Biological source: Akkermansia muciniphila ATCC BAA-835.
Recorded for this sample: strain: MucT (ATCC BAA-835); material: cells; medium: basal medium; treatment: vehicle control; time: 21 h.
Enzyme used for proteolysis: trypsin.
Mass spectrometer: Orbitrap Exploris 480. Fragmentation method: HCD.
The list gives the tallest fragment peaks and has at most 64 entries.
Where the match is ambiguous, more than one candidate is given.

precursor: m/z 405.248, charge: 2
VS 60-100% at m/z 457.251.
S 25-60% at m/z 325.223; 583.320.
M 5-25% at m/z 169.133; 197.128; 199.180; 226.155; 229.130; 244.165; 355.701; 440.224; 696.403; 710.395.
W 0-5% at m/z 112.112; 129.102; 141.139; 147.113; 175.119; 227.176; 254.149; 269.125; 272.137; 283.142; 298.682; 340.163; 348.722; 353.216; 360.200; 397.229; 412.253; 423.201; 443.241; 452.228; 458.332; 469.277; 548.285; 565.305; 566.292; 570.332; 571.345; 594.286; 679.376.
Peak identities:
147.113 → y1+ +K
244.165 → y2+ +P
412.253 → y4+ +PA
469.277 → y5+ +G
583.320 → y6+ +N
696.403 → y7+ +I
227.176 → b2+ +II
129.102 → y1-H2O+
226.155 → y2-H2O+
566.292 → y6-NH3+
679.376 → y7-NH3+
199.180 → a2+
269.125 → int(NGP)
340.163 → int(NGPA)
ID: IINGPAPK
Chance of being right: 99%
Mods: none
Formula: C37H64N10O10
Calculated mass: 808.4807 Da
Cleavages seen: 6 of 7
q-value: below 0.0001
Organism: Akkermansia muciniphila
Observed mass: 808.481 Da
Order not fixed by the main ion series: P5-A6